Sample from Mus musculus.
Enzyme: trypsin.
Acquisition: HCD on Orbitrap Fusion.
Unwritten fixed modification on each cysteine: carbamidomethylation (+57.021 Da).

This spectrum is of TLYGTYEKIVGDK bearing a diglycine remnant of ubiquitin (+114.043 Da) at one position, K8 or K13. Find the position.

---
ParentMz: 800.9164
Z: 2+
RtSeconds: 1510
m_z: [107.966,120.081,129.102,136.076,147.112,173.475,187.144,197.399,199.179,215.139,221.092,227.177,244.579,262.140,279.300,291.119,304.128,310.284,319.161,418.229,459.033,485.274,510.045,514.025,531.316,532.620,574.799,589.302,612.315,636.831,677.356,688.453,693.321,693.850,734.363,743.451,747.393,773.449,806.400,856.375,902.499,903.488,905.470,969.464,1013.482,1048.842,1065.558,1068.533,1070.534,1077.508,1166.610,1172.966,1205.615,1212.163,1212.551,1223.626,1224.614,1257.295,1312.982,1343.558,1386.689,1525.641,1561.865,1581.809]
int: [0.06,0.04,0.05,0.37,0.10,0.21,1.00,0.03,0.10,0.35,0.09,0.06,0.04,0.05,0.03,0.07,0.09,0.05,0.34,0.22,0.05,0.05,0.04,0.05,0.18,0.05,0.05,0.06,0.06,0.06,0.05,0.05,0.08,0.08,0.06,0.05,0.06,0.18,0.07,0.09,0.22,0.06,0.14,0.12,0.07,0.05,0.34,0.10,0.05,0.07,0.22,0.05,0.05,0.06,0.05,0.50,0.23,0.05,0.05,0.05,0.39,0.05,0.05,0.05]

Supporting ion data: y3 at 319.161, y4 at 418.229 and y5 at 531.316. Fit: K8, not K13. The site is K8: TLYGTYEK(gg)IVGDK.

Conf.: high
Identified fragments: 129.10 is y1-18; 136.08 is Imm-Y; 147.11 is y1; 187.14 is a2; 215.14 is b2; 221.09 is YG internal; 262.14 is y2; 319.16 is y3; 418.23 is y4; 485.27 is EK(gg)I internal; 531.32 is y5; 574.80 is y9-18^2+; 612.32 is y10^2+; 693.85 is y11^2+; 773.45 is y6; 902.50 is y7; 1065.56 is y8; 1166.61 is y9; 1205.62 is y10-18; 1223.63 is y10; 1386.69 is y11